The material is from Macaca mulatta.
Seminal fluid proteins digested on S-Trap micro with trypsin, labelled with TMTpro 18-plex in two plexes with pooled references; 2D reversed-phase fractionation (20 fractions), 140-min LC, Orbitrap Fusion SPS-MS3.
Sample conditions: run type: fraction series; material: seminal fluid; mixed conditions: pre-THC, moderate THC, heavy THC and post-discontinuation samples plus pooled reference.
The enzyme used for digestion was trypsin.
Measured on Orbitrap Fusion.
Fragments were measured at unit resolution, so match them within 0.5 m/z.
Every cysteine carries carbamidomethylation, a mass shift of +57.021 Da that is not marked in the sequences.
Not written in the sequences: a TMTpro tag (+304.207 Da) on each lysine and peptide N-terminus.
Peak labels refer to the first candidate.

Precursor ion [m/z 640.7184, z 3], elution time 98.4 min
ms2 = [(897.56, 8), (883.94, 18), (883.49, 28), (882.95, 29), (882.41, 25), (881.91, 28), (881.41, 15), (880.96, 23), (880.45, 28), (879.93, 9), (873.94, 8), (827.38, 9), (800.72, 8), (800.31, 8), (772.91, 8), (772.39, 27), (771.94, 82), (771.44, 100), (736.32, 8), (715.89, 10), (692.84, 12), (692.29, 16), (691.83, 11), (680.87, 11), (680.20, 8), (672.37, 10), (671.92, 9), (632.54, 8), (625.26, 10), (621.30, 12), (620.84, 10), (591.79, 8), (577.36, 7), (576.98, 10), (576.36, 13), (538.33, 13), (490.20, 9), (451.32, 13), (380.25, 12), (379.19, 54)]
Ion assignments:
| m/z | ion |
|---|---|
| 379.19 | y3 |
| 680.20 | y6 |
| 827.38 | y7 |
| 632.54 | y11(2+) |
| 680.87 | y12(2+) |
| 621.30 | b8(2+) |
| 771.44 | b11(2+) |
| 800.31 | b12(2+) |
| 380.25 | y3 M+1 |
Assignment: VRPPLIIFSVDGFR [fairly confident]
PTMs: only the fixed ones
Chemical formula: C85[13C]7H147N21[15N]2O21
Theoretical neutral mass: 1919.1317 Da
Mass error: +0.8 ppm
Matched intensity: 30%
Bond coverage: 6 of 13
Protein match: Autotaxin (ENPP2, F6YGP1)
Measured neutral mass: 1919.133 Da
Specificity: one end was not made by the enzyme
Residues the ladder does not order: V1-R2, P4-I7, S9-D11, F13-R14